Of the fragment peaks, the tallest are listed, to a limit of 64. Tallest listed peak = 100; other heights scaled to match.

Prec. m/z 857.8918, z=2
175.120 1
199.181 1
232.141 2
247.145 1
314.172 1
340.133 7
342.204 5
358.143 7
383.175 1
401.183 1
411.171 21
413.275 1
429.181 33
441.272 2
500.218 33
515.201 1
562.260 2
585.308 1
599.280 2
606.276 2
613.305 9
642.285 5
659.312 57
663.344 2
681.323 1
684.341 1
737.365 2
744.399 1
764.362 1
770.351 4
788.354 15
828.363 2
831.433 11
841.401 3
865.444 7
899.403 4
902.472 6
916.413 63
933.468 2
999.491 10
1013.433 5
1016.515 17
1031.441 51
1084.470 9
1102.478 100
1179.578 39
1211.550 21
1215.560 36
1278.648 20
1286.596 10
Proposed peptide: C[Pyro-carbamidomethyl]LTAAIADGAEPSNEGR (prob. 70%) or another sequence or form (prob. 30%)
Measured neutral mass: 1713.769 Da
Annotated peaks: 1102.478 = y11, 916.413 = y9, 659.312 = y6, 1031.441 = y10, 1215.560 = y12, 500.218 = b5, 429.181 = b4, 411.171 = b4-H2O, 788.354 = y7, 1286.596 = y13, 1084.470 = y11-H2O, 613.305 = b6, 340.133 = b3-H2O, 358.143 = b3, 642.285 = y6-NH3, 1013.433 = y10-H2O, 770.351 = y7-H2O, 232.141 = y2, 599.280 = y12-H2O^2, 562.260 = y5, 401.183 = a4, 175.120 = y1, 684.341 = b7, 585.308 = a6

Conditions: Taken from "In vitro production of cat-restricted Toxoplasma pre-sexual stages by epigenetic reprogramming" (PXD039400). Species in the dataset: Homo sapiens and Toxoplasma gondii RH. The study tests whether the transcription factors AP2XII-1 and AP2XI-2 repress merozoite genes in Toxoplasma tachyzoites. Human fibroblasts were infected with an RH strain in which both factors carry auxin-inducible degrons. The cells were treated with indole-3-acetic acid for 24, 32 or 48 h or mock-treated, and whole-proteome changes were measured in three biological replicates per condition. Digest: trypsin. Instrument | Q Exactive HF.